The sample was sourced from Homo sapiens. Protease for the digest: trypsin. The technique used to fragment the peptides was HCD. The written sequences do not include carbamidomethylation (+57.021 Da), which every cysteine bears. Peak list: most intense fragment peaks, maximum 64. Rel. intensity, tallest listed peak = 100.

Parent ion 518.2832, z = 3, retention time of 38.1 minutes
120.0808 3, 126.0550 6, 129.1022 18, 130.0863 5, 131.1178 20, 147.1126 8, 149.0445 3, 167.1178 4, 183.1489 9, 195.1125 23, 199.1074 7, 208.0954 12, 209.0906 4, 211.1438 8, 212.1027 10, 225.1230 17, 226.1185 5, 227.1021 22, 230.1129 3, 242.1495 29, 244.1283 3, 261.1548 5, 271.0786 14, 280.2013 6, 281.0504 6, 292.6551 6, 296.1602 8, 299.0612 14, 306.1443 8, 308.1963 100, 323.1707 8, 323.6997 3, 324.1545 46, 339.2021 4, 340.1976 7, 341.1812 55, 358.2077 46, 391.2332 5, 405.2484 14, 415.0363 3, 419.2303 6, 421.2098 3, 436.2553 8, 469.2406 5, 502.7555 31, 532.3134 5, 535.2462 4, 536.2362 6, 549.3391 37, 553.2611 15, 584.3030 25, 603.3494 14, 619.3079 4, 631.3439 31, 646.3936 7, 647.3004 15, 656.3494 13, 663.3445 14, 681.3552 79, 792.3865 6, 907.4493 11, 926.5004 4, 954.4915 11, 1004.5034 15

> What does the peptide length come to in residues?
14 residues.

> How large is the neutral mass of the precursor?
1551.828 Da = 3 × (m/z − 1.00728).

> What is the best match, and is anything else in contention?
1. LQPPLPPEPPEPNK: 99%

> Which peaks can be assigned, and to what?
129.1022	y1-H2O
130.0863	y1-NH3
147.1126	y1
167.1178	int(PP-CO)
183.1489	int(PL-CO)
195.1125	int(PP)
199.1074	int(PE-CO)
209.0906	int(PE-H2O)
211.1438	int(PL)
212.1027	int(PN)
225.1230	b2-NH3
226.1185	int(QP)
227.1021	int(PE)
242.1495	b2
244.1283	y4²⁺
261.1548	y2
292.6551	y5²⁺
306.1443	int(PPE-H2O)
308.1963	int(PPL)
323.1707	int(QPP)
324.1545	int(PPE)
339.2021	b3
340.1976	y3-H2O
341.1812	y6²⁺
358.2077	y3
405.2484	int(PPLP)
419.2303	b4-NH3
421.2098	int(PPEP)
436.2553	b4
469.2406	y4-H2O
502.7555	y9²⁺
532.3134	b5-NH3
535.2462	int(PPEPN)
549.3391	b5
584.3030	y5
631.3439	int(PPLPPE)
646.3936	b6
647.3004	int(PPEPPE)
656.3494	y12²⁺
663.3445	y6-H2O
681.3552	y6
792.3865	y7-H2O
907.4493	y8
1004.5034	y9

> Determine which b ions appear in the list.
b2, b3, b4, b5 and b6.

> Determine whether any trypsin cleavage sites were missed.
The peptide contains none.

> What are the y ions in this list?
y1, y2, y3, y4, y5, y6, y8, y9 and y12.